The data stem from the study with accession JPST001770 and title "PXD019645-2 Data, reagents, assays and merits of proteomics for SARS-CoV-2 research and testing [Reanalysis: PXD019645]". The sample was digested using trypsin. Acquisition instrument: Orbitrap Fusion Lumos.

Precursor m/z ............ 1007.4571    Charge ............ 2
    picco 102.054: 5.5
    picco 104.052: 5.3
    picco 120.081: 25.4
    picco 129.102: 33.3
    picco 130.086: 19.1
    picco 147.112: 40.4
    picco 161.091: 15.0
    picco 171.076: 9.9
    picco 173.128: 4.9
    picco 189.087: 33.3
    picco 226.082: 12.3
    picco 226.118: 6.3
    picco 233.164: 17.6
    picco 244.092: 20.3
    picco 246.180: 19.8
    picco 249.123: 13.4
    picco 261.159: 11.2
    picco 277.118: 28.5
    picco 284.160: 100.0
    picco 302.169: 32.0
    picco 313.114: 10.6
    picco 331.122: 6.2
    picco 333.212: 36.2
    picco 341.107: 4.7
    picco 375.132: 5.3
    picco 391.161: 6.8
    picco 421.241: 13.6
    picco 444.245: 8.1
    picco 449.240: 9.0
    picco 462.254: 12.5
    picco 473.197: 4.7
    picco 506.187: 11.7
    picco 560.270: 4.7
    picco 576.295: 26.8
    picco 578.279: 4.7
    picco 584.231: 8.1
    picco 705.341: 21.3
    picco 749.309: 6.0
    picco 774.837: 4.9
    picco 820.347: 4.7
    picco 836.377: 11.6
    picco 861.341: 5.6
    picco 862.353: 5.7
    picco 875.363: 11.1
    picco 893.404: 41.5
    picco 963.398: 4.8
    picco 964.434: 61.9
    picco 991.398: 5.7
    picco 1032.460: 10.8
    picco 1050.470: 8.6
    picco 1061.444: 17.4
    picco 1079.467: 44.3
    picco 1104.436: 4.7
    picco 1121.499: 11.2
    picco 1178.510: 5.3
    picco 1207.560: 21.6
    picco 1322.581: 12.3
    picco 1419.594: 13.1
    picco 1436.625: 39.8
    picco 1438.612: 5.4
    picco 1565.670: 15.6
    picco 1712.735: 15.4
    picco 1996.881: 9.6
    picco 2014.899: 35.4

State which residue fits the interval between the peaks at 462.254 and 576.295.
Here the gap is 114.041, a match for asparagine (N) with its residue mass of 114.043.

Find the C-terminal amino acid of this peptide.
It is lysine (K).

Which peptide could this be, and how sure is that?
TSLFENDKDAGMENESVK
Reliability: confident, 99%

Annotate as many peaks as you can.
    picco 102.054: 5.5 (immonium E)
    picco 104.052: 5.3 (immonium M)
    picco 120.081: 25.4 (immonium F)
    picco 129.102: 33.3 (y1-H2O+)
    picco 130.086: 19.1 (y1-NH3+)
    picco 147.112: 40.4 (y1+)
    picco 161.091: 15.0 (a2+)
    picco 171.076: 9.9 (b2-H2O+)
    picco 173.128: 4.9 (unknown)
    picco 189.087: 33.3 (b2+)
    picco 226.082: 12.3 (int(EN-H2O))
    picco 226.118: 6.3 (unknown)
    picco 233.164: 17.6 (int(LF-CO))
    picco 244.092: 20.3 (int(EN))
    picco 246.180: 19.8 (y2+)
    picco 249.123: 13.4 (int(FE-CO))
    picco 261.159: 11.2 (int(LF))
    picco 277.118: 28.5 (int(FE))
    picco 284.160: 100.0 (b3-H2O+)
    picco 302.169: 32.0 (b3+)
    picco 313.114: 10.6 (int(NES-H2O))
    picco 331.122: 6.2 (int(NES))
    picco 333.212: 36.2 (y3+)
    picco 341.107: 4.7 (unknown)
    picco 375.132: 5.3 (int(MEN))
    picco 391.161: 6.8 (int(FEN))
    picco 421.241: 13.6 (a4+)
    picco 444.245: 8.1 (y4-H2O+)
    picco 449.240: 9.0 (b4+)
    picco 462.254: 12.5 (y4+)
    picco 473.197: 4.7 (int(NDKD))
    picco 506.187: 11.7 (int(FEND))
    picco 560.270: 4.7 (b5-H2O+)
    picco 576.295: 26.8 (y5+)
    picco 578.279: 4.7 (b5+)
    picco 584.231: 8.1 (unknown)
    picco 705.341: 21.3 (y6+)
    picco 749.309: 6.0 (unknown)
    picco 774.837: 4.9 (unknown)
    picco 820.347: 4.7 (unknown)
    picco 836.377: 11.6 (y7+)
    picco 861.341: 5.6 (unknown)
    picco 862.353: 5.7 (unknown)
    picco 875.363: 11.1 (unknown)
    picco 893.404: 41.5 (y8+)
    picco 963.398: 4.8 (unknown)
    picco 964.434: 61.9 (y9+)
    picco 991.398: 5.7 (unknown)
    picco 1032.460: 10.8 (b9-H2O+)
    picco 1050.470: 8.6 (b9+)
    picco 1061.444: 17.4 (y10-H2O+)
    picco 1079.467: 44.3 (y10+)
    picco 1104.436: 4.7 (unknown)
    picco 1121.499: 11.2 (b10+)
    picco 1178.510: 5.3 (unknown)
    picco 1207.560: 21.6 (y11+)
    picco 1322.581: 12.3 (y12+)
    picco 1419.594: 13.1 (y13-NH3+)
    picco 1436.625: 39.8 (y13+)
    picco 1438.612: 5.4 (b13+)
    picco 1565.670: 15.6 (y14+)
    picco 1712.735: 15.4 (y15+)
    picco 1996.881: 9.6 (unknown)
    picco 2014.899: 35.4 (unknown)